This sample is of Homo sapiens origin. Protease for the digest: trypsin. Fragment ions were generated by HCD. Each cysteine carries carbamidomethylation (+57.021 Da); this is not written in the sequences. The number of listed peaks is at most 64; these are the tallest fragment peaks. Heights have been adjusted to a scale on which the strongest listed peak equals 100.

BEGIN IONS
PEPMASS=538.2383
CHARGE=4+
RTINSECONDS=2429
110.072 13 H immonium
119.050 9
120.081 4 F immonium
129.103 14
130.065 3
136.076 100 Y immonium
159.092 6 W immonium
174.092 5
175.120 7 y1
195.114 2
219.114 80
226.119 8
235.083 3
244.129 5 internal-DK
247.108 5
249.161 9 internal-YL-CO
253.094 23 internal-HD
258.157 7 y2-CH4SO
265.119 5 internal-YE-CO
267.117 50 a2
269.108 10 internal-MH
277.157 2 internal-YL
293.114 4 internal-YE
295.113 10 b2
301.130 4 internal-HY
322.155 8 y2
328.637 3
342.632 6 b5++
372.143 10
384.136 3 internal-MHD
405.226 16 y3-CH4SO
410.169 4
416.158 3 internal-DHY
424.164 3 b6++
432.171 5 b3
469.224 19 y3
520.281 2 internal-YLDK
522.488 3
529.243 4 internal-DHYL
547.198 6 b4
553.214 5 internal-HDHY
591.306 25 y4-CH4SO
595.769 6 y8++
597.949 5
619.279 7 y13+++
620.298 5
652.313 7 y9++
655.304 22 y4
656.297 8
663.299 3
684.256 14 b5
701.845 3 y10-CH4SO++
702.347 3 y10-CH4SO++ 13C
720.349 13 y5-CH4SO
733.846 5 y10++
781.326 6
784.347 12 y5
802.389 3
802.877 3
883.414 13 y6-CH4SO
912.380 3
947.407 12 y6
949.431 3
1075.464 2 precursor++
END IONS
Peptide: YMHDHYLDKYEWFM(ox)R
Match confidence: 0.99
Share of listed intensity explained: 72%
Measured neutral mass: 2148.924 Da
Stretches of unproven order: Y1-M2, D8-K9